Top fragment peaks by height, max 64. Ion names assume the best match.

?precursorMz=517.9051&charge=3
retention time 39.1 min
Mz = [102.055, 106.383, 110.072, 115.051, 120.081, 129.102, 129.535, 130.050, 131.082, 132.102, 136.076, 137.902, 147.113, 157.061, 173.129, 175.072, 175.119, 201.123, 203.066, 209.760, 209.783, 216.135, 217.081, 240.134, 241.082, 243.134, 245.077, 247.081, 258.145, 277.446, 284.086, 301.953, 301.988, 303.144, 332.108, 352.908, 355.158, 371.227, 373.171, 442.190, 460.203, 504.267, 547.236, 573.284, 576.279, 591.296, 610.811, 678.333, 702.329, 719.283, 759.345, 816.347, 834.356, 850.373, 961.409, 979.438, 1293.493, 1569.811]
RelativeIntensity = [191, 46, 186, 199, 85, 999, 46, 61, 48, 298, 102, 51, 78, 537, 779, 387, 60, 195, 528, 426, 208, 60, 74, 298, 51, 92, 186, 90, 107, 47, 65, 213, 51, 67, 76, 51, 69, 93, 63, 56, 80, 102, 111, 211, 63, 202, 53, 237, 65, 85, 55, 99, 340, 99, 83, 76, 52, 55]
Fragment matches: 132.102 is y1 +L, 504.267 is y4 +KDE, 591.296 is y5 +S, 678.333 is y6 +S, 850.373 is y8 +GD, 979.438 is y9 +E, 610.811 is y11++ +KI, 203.066 is b2 +SD, 332.108 is b3 +E, 460.203 is b4 +K, 573.284 is b5 +I, 702.329 is b6 +E, 759.345 is b7 +G, 961.409 is b9 +DS, 243.134 is y2-H2O, 442.190 is b4-H2O, 175.072 is a2, 355.158 is int DEK-H2O, 371.227 is int EKI, 373.171 is int DEK, 102.055 is imm(E)
Top hit: SDEKIEGDSSKDEL
Confidence in the match: 99%
Other contenders: none found
Formula: C62H102N16O30 | Monoisotopic mass: 1550.6948 Da | Matched intensity: 33% | Bonds covered: 10 of 13 | Protein match: Protein disulfide isomerase-like 1-3 (PDIL1-3, Q8VX13) | Precursor neutral mass: 1550.693 Da | Order not shown by the fragments: S1-D2, K11-E13

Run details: The sample was taken from Arabidopsis thaliana. Sample details: strain: Columbia-0; genotype: wild type. Protease: trypsin. How were the spectra acquired? On Q Exactive HF, using HCD.